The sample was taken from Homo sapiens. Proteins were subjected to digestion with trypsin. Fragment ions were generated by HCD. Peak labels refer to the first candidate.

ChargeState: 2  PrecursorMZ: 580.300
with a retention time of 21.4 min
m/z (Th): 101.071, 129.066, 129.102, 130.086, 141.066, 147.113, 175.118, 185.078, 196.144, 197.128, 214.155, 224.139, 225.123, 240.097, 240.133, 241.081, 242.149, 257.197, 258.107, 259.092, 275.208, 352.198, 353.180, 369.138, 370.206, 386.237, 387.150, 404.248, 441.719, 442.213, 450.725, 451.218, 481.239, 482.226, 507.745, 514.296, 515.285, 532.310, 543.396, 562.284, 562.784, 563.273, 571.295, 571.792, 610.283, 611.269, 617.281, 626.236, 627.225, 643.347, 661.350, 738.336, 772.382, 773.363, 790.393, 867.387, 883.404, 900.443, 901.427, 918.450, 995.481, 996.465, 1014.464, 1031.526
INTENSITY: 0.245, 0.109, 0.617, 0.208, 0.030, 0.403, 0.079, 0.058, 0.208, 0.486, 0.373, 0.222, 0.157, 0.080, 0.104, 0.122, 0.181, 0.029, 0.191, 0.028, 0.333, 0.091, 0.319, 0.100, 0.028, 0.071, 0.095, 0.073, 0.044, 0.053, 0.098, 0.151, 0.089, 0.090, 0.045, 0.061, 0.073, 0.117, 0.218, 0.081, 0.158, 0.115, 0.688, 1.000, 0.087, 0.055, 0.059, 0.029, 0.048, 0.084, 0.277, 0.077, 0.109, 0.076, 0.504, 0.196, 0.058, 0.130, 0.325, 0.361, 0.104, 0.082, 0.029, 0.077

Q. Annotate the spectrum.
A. 101.071 [a1] | 129.102 [y1-H2O] | 130.086 [y1-NH3] | 147.113 [y1] | 214.155 [a2] | 224.139 [b2-H2O] | 225.123 [b2-NH3] | 240.097 [int(QE-H2O)] | 241.081 [int(EE-H2O)] | 242.149 [b2] | 257.197 [y2-H2O] | 258.107 [int(QE)] | 259.092 [int(EE)] | 275.208 [y2] | 352.198 [b3-H2O] | 353.180 [b3-NH3] | 369.138 [int(QEE-H2O)] | 370.206 [b3] | 386.237 [y3-H2O] | 387.150 [int(QEE)] | 404.248 [y3] | 450.725 [y7-H2O 2+] | 451.218 [y7-NH3 2+] | 481.239 [b4-H2O] | 482.226 [b4-NH3] | 514.296 [y4-H2O] | 515.285 [y4-NH3] | 532.310 [y4] | 571.295 [p-H2O 2+] | 571.792 [p-NH3 2+] | 610.283 [b5-H2O] | 611.269 [b5-NH3] | 661.350 [y5] | 738.336 [b6-H2O] | 772.382 [y6-H2O] | 773.363 [y6-NH3] | 790.393 [y6] | 867.387 [b7-H2O] | 900.443 [y7-H2O] | 901.427 [y7-NH3] | 918.450 [y7] | 995.481 [b8-H2O] | 996.465 [b8-NH3] | 1031.526 [y8]

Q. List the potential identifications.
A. QLQEEQEKK (0.99)